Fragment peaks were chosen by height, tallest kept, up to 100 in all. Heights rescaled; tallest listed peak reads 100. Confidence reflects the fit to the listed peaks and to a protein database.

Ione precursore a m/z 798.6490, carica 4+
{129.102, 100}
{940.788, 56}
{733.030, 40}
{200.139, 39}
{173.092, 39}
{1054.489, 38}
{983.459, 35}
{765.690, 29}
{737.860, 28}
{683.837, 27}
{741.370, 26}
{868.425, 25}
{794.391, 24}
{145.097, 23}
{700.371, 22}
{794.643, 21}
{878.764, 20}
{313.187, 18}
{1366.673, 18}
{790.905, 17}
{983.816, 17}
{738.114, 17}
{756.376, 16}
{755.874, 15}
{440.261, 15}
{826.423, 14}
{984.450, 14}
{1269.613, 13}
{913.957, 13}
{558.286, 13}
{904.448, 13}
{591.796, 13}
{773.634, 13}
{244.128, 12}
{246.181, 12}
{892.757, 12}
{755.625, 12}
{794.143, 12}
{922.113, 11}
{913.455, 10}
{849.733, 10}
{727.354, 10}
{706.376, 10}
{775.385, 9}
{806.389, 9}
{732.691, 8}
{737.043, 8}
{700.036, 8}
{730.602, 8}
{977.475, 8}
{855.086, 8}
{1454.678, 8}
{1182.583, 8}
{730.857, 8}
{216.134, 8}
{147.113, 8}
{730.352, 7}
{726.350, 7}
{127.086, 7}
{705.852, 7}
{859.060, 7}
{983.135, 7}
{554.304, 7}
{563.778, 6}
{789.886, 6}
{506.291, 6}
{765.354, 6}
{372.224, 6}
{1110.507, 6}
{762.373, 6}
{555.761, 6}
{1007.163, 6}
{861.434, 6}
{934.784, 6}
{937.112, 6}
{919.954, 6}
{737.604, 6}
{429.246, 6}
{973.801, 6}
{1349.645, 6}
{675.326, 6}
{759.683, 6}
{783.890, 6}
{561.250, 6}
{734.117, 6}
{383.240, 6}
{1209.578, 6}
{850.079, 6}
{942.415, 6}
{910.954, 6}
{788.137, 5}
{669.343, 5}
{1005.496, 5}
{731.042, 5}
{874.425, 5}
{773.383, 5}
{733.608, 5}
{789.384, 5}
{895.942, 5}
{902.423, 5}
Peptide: TAAKGEAAAERPGEAAVASSPSKAN(deam)GQENGHVK
Chance of being right: 98%
Other candidates: -
Calculated mass: 3190.5603 Da | Intensity explained: 63% | Cleavages seen: 24 of 32 | Source protein: Myristoylated alanine-rich C-kinase substrate (MARCKS, P29966) | Residues: 8-40 | Neutral mass: 3190.567 Da
Assigned peaks: 129.102 is y1-H2O | 940.788 is y29+++ | 200.139 is int(AK) | 173.092 is b2 | 1054.489 is y10 | 983.459 is y9 | 683.837 is y13++ | 741.370 is b16++ | 868.425 is y8 | 794.391 is b26+++ | 145.097 is a2 | 878.764 is y27+++ | 313.187 is int(PSK) | 1366.673 is y13 | 790.905 is b17++ | 755.874 is y31++++ isotope | 440.261 is y4 | 826.423 is b18++ | 1269.613 is y12 | 913.957 is b20++ isotope | 558.286 is b6 | 904.448 is b20-H2O++ | 591.796 is y11++ | 773.634 is y32++++ isotope | 244.128 is b3 | 246.181 is y2 | 755.625 is y31++++ | 794.143 is p-H2O++++ | 913.455 is b20++ | 727.354 is y14++ | 775.385 is b25+++ | 806.389 is y16++ | 737.043 is b24+++ | 855.086 is y26+++ | 1182.583 is y11 | 216.134 is a3 | 147.113 is y1 | 705.852 is b15++ | 554.304 is y5 | 372.224 is b4 | 1007.163 is y31+++ | 937.112 is b30+++ | 429.246 is b5 | 1349.645 is y13-NH3 | 675.326 is y13-NH3++ | 383.240 is y3 | 1005.496 is b22++ | 773.383 is y32++++

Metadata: Sampled organism(s): Homo sapiens. Recorded for this sample: clinical group: histologically normal; time: fetal; material: testis; extract: basic reversed-phase peptide fractionation; method: basic reversed-phase fractionation, LTQ Orbitrap Elite; fraction: 03. Cleavage enzyme: trypsin. Fragmentation used: HCD.